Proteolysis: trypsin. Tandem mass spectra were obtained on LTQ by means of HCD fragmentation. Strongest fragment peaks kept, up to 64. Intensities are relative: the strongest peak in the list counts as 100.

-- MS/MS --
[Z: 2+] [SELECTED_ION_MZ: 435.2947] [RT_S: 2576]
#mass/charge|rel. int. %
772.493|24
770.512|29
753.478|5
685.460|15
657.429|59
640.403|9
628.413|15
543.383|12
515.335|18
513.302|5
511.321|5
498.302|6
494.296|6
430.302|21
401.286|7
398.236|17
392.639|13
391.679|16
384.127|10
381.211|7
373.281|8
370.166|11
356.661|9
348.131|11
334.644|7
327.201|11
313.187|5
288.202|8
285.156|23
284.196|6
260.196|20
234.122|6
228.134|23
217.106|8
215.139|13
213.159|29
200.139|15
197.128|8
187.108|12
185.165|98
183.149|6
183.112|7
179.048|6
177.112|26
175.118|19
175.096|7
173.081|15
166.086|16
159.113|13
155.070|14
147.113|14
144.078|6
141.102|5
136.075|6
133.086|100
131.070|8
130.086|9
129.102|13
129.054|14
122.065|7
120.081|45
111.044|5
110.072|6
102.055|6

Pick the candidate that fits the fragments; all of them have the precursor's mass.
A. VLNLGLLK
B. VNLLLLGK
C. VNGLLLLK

It's A: VLNLGLLK. Tally of matched b and y ions: 9 for A, 5 for B and 4 for C.

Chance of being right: 0.99
Fragment annotation: y1-H2O (129.102), y1-NH3 (130.086), y1 (147.113), a2 (185.165), b2 (213.159), y2 (260.196), int. LGL (284.196), int. NLG (285.156), b3 (327.201), y3 (373.281), int. LNLG (398.236), y4 (430.302), y5 (543.383), y6-NH3 (640.403), y6 (657.429), y7-NH3 (753.478), y7 (770.512)